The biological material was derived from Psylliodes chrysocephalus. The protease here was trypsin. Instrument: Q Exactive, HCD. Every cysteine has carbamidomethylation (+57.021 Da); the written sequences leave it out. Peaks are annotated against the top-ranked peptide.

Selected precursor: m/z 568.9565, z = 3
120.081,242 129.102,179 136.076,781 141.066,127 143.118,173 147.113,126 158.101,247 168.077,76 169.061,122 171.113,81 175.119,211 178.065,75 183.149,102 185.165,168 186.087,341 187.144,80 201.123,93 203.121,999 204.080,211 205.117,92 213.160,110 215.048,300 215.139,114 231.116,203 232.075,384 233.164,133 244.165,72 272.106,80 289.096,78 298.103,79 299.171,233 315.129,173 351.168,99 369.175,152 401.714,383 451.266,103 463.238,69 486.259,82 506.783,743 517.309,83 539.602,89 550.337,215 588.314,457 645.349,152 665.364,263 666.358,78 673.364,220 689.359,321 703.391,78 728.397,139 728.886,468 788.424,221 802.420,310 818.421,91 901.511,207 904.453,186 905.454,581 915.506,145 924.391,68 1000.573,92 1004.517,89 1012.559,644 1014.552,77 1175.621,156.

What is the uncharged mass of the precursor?
The value is 1703.848 Da, the product of (m/z − 1.00728) and 3.

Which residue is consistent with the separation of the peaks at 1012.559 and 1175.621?
Here the gap is 163.062, a match for tyrosine (Y) with its residue mass of 163.063.

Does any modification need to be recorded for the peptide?
None.

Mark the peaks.
y1 +R: 175.119
y3 +YI: 451.266
y4 +V: 550.337
y5 +D: 665.364
y6 +H: 802.420
y6^2: 401.714
y7 +L: 915.506
y8 +P: 1012.559
y8^2: 506.783
y9 +Y: 1175.621
y9^2: 588.314
y11^2 +GI: 673.364
b2 +AC: 232.075
y12-H2O^2: 728.397
y12-NH3^2: 728.886
a2: 204.080
internal GI-CO: 143.118
internal GI: 171.113
internal QG: 186.087
internal CQ: 289.096
internal QGI: 299.171
imm Y: 136.076

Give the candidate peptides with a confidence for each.
1. ACQGIYPLHDVYIR (confident)

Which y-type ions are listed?
y1, y3, y4, y5, y6, y7, y8, y9 and y11.